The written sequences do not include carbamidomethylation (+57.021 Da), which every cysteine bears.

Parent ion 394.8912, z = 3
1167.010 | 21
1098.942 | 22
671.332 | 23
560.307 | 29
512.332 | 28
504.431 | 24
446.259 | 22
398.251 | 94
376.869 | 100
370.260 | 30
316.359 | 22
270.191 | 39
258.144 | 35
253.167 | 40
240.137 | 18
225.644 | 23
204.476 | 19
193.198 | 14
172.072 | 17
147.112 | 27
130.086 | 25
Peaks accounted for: 147.11 y1+, 446.26 y4+, 560.31 y5+, 270.19 b2+, 398.25 b3+, 130.09 y1-NH3+, 258.14 y2-H2O+, 671.33 y6-NH3+, 253.17 b2-NH3+, 172.07 internal-NG
Leading candidate: LRQPQNGIEK - 99%
Formula: C50H87N17O16
Precursor error: +0.1 ppm
Share of listed intensity explained: 52%
Cleavages seen: 5 of 9
Observed mass: 1181.652 Da
Order not shown by the fragments: L1-R2, P4-Q5, G7-E9

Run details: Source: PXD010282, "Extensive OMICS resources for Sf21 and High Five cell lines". Organisms in this study: Spodoptera frugiperda and Trichoplusia ni. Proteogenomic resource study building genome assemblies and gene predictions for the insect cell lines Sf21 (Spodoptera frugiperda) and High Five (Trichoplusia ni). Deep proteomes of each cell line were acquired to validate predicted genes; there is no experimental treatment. Conditions of this sample: strain: High Five; material: cells; extract: tryptic peptides, high pH reversed-phase prefractionated; method: MaxQuant Andromeda peak list, HCD FTMS. The proteins were cleaved with trypsin. Peaks come from MaxQuant's processed lists, in which most multiply charged fragments are given as 1+.